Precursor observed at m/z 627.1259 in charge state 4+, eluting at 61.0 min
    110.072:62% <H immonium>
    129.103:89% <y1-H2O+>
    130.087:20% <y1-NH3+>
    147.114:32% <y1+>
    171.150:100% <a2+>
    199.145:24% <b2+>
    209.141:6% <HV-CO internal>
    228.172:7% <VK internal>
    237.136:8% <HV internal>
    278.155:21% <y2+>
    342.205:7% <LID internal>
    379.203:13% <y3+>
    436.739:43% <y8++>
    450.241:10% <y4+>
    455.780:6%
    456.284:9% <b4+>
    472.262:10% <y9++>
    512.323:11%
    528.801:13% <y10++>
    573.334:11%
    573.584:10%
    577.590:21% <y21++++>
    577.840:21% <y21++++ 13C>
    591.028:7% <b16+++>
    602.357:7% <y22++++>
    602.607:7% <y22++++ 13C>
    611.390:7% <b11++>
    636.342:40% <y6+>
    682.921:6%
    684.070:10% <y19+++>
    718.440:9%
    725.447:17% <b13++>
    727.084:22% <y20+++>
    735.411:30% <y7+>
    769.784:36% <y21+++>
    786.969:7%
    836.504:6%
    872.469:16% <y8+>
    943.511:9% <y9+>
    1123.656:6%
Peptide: VVKELNRLGVLIDLAHVSVATMK
Probability correct: 99%
Modified residues: none
Chemical formula: C112H197N31O31S
Precursor mass error: +9.3 ppm
Matched intensity: 91%
Protein's organism: Homo sapiens
Residues the ladder does not order: L5-L11, I12-D13, S18-V19

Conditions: The sample comes from Homo sapiens. Proteolytic enzyme: trypsin. Peptides were fragmented with HCD.